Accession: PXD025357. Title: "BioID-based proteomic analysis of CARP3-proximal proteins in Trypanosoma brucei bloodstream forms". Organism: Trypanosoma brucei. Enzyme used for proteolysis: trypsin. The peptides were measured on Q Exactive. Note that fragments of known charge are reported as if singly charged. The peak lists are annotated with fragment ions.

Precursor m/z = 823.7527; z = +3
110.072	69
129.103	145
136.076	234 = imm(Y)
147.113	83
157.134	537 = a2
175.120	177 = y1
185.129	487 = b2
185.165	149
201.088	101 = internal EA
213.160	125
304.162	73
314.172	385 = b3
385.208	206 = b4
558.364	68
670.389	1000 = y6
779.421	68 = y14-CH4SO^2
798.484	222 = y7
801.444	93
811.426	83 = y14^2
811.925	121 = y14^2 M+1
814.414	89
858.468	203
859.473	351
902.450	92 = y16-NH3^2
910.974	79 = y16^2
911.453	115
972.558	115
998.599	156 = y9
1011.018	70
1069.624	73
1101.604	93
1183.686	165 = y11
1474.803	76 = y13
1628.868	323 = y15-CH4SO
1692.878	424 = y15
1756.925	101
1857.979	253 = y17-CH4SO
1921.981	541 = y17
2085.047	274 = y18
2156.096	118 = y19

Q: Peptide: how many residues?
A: The peptide is 22 residues long.

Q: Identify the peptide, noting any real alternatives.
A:
  ALEAYTQAM[Oxidation]QYNASLKPTSPIR, 99%

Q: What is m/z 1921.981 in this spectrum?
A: The peak at m/z 1921.981 is the ion y17, which here means the last 17 residues (TQAMQYNASLKPTSPIR), charge 1+.

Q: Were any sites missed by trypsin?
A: No missed sites.

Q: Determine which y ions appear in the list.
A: y1, y6, y7, y9, y11, y13, y14, y15, y16, y17, y18 and y19.